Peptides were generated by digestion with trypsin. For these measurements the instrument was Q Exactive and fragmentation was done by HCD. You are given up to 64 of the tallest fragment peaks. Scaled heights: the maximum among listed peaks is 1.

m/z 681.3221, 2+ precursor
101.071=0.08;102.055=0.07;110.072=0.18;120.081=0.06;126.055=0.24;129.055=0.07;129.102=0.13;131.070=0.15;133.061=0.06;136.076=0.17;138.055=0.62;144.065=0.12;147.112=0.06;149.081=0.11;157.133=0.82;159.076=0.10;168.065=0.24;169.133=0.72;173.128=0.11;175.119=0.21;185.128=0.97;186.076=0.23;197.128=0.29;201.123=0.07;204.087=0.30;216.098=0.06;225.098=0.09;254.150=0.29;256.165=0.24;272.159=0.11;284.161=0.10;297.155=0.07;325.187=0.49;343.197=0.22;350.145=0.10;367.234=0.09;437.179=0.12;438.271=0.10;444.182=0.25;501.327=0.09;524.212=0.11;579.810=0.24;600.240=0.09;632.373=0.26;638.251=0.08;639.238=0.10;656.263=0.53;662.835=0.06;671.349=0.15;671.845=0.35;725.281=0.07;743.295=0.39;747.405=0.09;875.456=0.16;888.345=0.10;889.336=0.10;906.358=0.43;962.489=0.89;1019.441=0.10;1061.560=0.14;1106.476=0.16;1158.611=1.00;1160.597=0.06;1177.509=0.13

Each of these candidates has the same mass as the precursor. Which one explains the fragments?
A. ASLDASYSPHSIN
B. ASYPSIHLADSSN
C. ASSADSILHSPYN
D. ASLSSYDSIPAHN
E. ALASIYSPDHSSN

Answer: E
Ion matches (b and y): 3 for A, 2 for B, 2 for C, 3 for D and 11 for E.

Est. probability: 99%
Fragment ions:
185.128 b2
157.133 a2
656.263 y6
325.187 b4-H2O
906.358 y8
743.295 y7
254.150 internal LAS-H2O
444.182 y4
256.165 b3
343.197 b4
110.072 immonium H
136.076 immonium Y
1106.476 y10
1177.509 y11
437.179 internal SPDH
524.212 internal PDHSS
272.159 internal LAS
350.145 internal PDH
889.336 y8-NH3
888.345 y8-H2O
1019.441 y9
639.238 y6-NH3
438.271 b5-H2O
638.251 y6-H2O
725.281 y7-H2O
133.061 y1